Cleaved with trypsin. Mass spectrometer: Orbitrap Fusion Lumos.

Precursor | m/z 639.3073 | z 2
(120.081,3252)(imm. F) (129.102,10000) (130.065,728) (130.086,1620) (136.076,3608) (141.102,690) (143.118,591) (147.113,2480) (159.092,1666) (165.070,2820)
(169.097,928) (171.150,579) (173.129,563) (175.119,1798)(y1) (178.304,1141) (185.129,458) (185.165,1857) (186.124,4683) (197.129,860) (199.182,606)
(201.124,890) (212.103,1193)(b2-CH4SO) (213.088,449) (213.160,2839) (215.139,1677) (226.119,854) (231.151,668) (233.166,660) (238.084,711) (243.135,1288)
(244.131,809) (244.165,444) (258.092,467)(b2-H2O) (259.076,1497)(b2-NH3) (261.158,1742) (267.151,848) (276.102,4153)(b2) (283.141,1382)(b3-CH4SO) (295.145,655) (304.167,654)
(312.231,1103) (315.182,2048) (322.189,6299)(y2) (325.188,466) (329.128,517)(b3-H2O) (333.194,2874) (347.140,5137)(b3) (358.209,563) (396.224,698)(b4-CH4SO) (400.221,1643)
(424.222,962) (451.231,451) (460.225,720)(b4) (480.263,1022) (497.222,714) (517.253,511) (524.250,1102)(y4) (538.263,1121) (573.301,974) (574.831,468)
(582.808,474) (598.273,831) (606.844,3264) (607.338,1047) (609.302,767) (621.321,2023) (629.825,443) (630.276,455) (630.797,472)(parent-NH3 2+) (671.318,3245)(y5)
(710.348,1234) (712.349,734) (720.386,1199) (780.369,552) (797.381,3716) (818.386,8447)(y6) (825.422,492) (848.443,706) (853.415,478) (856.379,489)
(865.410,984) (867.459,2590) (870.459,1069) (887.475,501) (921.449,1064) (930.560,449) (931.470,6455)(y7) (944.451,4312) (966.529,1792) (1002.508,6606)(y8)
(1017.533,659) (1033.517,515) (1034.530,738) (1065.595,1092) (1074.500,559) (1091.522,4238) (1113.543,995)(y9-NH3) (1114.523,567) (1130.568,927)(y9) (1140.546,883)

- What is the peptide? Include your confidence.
  M(+15.99)QAIFFSDFR
Certainty: 0.99

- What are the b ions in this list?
  b2, b3 and b4.